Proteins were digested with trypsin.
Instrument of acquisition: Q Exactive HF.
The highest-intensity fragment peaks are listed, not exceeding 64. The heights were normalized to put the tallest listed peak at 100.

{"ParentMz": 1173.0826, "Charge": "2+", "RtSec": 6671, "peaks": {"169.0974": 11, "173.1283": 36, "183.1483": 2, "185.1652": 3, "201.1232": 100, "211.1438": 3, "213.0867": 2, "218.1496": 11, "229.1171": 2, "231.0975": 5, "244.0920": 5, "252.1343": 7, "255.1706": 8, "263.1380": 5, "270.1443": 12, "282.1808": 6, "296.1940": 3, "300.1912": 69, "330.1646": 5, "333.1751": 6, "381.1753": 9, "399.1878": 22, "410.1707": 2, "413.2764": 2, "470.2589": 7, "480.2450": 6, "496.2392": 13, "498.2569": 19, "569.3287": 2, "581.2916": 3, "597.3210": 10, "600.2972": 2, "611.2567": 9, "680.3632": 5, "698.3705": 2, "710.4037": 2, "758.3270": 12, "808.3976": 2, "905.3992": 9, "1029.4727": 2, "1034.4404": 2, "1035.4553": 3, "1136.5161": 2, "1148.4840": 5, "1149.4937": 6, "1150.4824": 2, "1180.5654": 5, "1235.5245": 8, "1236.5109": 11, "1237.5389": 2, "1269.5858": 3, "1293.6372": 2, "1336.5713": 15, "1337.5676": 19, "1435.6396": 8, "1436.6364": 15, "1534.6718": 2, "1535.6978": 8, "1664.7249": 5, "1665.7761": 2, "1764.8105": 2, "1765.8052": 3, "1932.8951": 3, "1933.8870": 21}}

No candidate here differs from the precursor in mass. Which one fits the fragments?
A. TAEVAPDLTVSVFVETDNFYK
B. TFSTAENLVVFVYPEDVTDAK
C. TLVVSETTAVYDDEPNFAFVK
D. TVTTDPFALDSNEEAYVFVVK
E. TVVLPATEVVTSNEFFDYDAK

The answer is TVVLPATEVVTSNEFFDYDAK, option E.

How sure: high, 99%
Interpreted peaks: 218.15 y2 | 333.18 y3 | 496.24 y4 | 611.26 y5 | 758.33 y6 | 905.40 y7 | 1034.44 y8 | 1148.48 y9 | 1235.52 y10 | 1336.57 y11 | 1435.64 y12 | 1764.81 y15 | 1932.90 y17 | 201.12 b2 | 300.19 b3 | 413.28 b4 | 282.18 b3-H2O | 173.13 a2 | 169.10 internal-PA | 183.15 internal-LP-CO | 211.14 internal-LP | 213.09 internal-TE-H2O | 229.12 internal-EV | 231.10 internal-TE | 244.09 internal-NE | 252.13 internal-PAT-H2O | 270.14 internal-PAT | 330.16 internal-TEV | 399.19 internal-PATE | 410.17 internal-FFD | 498.26 internal-PATEV | 597.32 internal-PATEVV | 1149.49 y9 13C | 1337.57 y11 13C | 1765.81 y15 13C